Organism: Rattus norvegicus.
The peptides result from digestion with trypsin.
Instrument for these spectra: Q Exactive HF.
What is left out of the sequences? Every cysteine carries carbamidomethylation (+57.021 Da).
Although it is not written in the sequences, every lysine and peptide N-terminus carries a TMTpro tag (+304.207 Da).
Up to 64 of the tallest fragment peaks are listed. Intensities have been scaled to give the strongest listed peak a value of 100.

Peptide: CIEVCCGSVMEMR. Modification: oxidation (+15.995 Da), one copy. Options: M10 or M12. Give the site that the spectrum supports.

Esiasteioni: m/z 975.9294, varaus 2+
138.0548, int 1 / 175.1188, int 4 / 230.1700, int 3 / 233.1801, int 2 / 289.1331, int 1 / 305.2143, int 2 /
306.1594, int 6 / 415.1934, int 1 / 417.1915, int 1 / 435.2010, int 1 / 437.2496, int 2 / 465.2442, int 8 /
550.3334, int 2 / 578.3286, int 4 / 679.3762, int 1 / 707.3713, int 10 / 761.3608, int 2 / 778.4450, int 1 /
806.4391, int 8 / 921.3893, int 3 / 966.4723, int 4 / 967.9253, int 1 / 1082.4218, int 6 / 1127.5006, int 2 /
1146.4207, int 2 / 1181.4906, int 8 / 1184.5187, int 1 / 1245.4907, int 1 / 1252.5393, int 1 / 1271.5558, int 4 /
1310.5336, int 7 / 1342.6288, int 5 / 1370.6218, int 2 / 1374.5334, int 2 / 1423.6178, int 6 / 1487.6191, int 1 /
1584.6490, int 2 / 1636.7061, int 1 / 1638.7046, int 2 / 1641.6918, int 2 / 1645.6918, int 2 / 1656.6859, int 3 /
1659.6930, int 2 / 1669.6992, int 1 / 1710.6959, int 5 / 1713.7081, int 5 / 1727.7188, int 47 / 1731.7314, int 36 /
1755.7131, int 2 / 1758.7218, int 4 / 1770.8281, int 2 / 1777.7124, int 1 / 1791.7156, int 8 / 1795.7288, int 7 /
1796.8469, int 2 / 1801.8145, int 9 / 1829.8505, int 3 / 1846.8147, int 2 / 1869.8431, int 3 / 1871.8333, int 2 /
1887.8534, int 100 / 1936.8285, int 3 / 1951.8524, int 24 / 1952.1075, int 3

M10, not M12, is consistent with y_2 at 306.1594, y_3 at 435.2010 and b_11 at 1645.6918. M10 bears the modification, and the peptide is CIEVCCGSVM[Oxidation]EMR.

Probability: 0.99
Fragment ions: 175.1188: y_1, 289.1331: y_2-NH3, 305.2143: tag ion, 306.1594: y_2, 417.1915: y_3-H2O, 435.2010: y_3, 437.2496: a_1, 465.2442: b_1, 550.3334: a_2, 578.3286: b_2, 679.3762: a_3, 707.3713: b_3, 761.3608: y_7-CH4SO, 778.4450: a_4, 806.4391: b_4, 921.3893: y_8-CH4SO, 966.4723: b_5, 1252.5393: b_8-H2O, 1645.6918: b_11, 1758.7218: b_12-H2O